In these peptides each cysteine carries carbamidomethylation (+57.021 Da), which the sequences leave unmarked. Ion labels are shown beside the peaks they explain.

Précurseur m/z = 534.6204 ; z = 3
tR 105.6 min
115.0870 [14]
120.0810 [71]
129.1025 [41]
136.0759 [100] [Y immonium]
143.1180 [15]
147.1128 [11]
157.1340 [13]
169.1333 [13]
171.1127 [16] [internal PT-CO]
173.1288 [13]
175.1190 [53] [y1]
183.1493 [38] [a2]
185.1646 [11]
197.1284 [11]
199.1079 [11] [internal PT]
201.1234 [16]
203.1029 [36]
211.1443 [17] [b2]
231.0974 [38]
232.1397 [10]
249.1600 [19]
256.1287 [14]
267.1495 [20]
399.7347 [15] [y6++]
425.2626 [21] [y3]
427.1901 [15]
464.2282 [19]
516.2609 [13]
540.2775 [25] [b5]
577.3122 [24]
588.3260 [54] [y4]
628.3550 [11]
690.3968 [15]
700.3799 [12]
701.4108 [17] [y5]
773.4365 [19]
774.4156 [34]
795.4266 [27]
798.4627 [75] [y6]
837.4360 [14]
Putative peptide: LPTNNYTPIYHLR
Certainty: confident, 99%
Other possibilities: nothing close
Modifications: none
Theoretical neutral mass: 1600.8362 Da
Matched intensity: 44%
Cleavages seen: 7 of 12
Order not shown by the fragments: L1-P2, T3-N5, Y6-T7, H11-L12

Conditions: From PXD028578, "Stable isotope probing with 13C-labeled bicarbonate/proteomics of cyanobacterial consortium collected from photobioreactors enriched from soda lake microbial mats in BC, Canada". Cell pellets lysed in SDT buffer with bead beating and heating; FASP tryptic digestion; nanoLC on 50 cm PepMap C18 column, 260 min gradient, Q Exactive Plus Orbitrap; 13C/12C of peptides by Calis-p. Sample conditions: organism: cyanobacterial consortium (Candidatus Phormidium alkaliphilum with heterotrophic bacteria); material: cell pellet; treatment: 13C-bicarbonate (2% 13C); setting: stirred photobioreactor, 16:8 h light:dark. For digestion, trypsin was used. Fragmentation type: HCD.